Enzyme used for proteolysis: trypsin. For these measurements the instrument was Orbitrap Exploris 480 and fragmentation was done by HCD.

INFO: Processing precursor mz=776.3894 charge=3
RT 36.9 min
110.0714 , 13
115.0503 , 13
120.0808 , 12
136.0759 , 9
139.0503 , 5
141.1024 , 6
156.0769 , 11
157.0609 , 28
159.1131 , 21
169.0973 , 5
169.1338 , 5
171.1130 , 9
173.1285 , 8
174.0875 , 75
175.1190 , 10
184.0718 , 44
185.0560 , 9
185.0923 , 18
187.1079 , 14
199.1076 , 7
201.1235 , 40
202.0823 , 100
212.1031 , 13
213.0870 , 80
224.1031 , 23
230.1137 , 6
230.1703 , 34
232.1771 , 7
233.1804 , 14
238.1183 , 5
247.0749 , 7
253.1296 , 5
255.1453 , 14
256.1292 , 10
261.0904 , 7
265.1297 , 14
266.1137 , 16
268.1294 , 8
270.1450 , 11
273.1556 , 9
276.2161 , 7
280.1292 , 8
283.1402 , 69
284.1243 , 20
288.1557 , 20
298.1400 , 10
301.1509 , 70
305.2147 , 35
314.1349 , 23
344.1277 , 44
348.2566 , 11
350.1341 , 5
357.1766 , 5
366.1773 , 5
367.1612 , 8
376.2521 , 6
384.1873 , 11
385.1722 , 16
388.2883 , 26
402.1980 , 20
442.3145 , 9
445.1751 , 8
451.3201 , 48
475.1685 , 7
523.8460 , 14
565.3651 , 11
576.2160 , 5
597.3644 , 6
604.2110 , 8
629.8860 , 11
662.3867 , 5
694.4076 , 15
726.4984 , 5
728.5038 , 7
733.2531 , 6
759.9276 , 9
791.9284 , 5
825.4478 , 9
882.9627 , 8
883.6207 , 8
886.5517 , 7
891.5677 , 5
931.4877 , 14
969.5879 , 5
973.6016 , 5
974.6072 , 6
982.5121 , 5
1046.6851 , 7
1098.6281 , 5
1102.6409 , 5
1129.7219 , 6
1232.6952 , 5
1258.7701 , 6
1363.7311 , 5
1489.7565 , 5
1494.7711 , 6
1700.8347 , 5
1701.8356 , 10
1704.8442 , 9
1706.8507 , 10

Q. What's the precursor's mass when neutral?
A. Computed: 2326.146 Da. Method: (m/z − 1.00728) × 3.

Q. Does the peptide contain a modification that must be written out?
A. Yes, namely oxidation on M11, a TMTpro tag on K13 and a TMTpro tag on K14.

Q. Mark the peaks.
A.
| m/z | ion |
|---|---|
| 451.32 | y1+ +K(+304.21) |
| 883.62 | y2+ +K(+304.21) |
| 442.31 | y2++ |
| 1046.69 | y3+ +Y |
| 523.85 | y3++ |
| 597.36 | y4++ +M(+15.99) |
| 791.93 | y7++ +MEE |
| 202.08 | b2+ +NS |
| 301.15 | b3+ +V |
| 402.20 | b4+ +T |
| 1129.72 | y4-CH4SO+ |
| 565.37 | y4-CH4SO++ |
| 1258.77 | y5-CH4SO+ |
| 759.93 | y7-CH4SO++ |
| 184.07 | b2-H2O+ |
| 185.06 | b2-NH3+ |
| 283.14 | b3-H2O+ |
| 284.12 | b3-NH3+ |
| 384.19 | b4-H2O+ |
| 385.17 | b4-NH3+ |
| 174.09 | a2+ |
| 273.16 | a3+ |
| 270.15 | int(SVT-H2O) |
| 288.16 | int(SVT) |
| 314.13 | int(TPD) |
| 344.13 | int(PDM) |
| 445.18 | int(TPDM) |
| 475.17 | int(PDMM) |
| 604.21 | int(PDMME) |
| 733.25 | int(PDMMEE) |
| 136.08 | Y immonium |
| 305.21 | tag ion |

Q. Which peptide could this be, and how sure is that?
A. NSVTPDMMEEM(+15.99)YK(+304.21)K(+304.21)
Confidence: probable, 90%
Not ruled out: NSVTPDMM(+15.99)EEMYK(+304.21)K(+304.21) - outside chance, 5%
These differ only in where the modification sits.

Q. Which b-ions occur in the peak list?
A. b2, b3 and b4.

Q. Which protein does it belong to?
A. Large ribosomal subunit protein uL18 (RPL5, P46777), residues 229 to 242.

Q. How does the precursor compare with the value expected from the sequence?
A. The calculated m/z is 776.3908, so the error is -1.7 ppm.